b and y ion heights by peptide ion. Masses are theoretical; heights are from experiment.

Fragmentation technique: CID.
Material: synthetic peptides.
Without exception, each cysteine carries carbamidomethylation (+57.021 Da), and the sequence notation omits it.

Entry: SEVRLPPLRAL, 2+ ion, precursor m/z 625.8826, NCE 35
(203.139 5) y2
(217.082 17) b2
(285.192 26) y5++
(293.171 1) b5++
(316.150 8) b3
(333.719 6) y6++
(341.698 5) b6++
(359.240 20) y3
(390.224 11) b7++
(390.261 11) y7++
(468.311 12) y8++
(472.251 67) b4
(472.324 67) y4
(517.845 999) y9++
(524.817 141) b9++
(560.335 56) b10++
(569.377 307) y5
(582.367 11) y10++
(585.336 56) b5
(666.430 205) y6
(682.388 8) b6
(779.441 87) b7
(779.514 87) y7
(892.525 34) b8
(935.615 1) y8
(1034.683 1) y9
(1048.626 1) b9
(1119.663 1) b10

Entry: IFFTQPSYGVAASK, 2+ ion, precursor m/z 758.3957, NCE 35
(234.145 12) y2
(261.160 40) b2
(305.182 11) y3
(376.219 34) y4
(408.228 53) b3
(440.232 1) y9++
(475.287 6) y5
(504.261 12) y10++
(509.276 52) b4
(532.309 23) y6
(554.785 5) y11++
(628.320 119) y12++
(637.334 372) b5
(695.372 11) y7
(701.854 24) y13++
(734.387 9) b6
(782.404 14) y8
(821.419 3) b7
(879.457 999) y9
(984.483 11) b8
(1007.516 92) y10
(1041.504 4) b9
(1108.563 85) y11
(1140.572 27) b10
(1211.609 9) b11
(1255.632 53) y12
(1282.647 18) b12
(1369.679 5) b13
(1402.700 1) y13

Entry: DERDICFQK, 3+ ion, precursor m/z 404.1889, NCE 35
(147.113 98) y1
(201.093 47) b3++
(211.624 35) y3++
(245.077 140) b2
(258.606 252) b4++
(275.171 67) y2
(291.639 536) y4++
(315.148 278) b5++
(348.181 144) y5++
(395.163 836) b6++
(422.240 852) y3
(468.698 103) b7++
(483.745 481) y7++
(516.205 407) b4
(532.727 126) b8++
(548.266 215) y8++
(582.270 999) y4
(629.289 282) b5
(695.354 59) y5
(789.320 59) b6
(810.381 2) y6
(936.388 14) b7

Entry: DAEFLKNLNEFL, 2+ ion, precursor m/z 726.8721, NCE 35
(279.170 297) y2
(316.114 62) b3
(352.684 1) b6++
(408.213 39) y3
(439.243 2) y7++
(463.182 102) b4
(466.248 2) b8++
(522.256 200) y4
(523.269 81) b9++
(569.319 16) y9++
(576.266 323) b5
(587.791 717) b10++
(633.840 51) y10++
(635.340 29) y5
(661.325 999) b11++
(669.359 6) y11++
(704.361 103) b6
(749.383 114) y6
(818.404 42) b7
(877.478 322) y7
(931.488 544) b8
(990.562 125) y8
(1045.531 182) b9
(1137.630 84) y9
(1174.574 864) b10
(1266.673 6) y10
(1321.642 32) b11
(1337.710 1) y11

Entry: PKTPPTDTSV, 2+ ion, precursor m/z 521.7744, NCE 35
(205.118 196) y2
(226.155 599) b2
(261.158 6) b5++
(306.166 235) y3
(311.682 36) b6++
(327.203 454) b3
(369.195 118) b7++
(419.719 187) b8++
(421.193 41) y4
(424.255 132) b4
(463.235 850) b9++
(473.248 25) y9++
(521.308 2) b5
(522.241 3) y5
(619.293 355) y6
(622.356 131) b6
(716.346 999) y7
(737.383 925) b7
(817.394 756) y8
(838.430 368) b8
(925.463 144) b9
(945.489 88) y9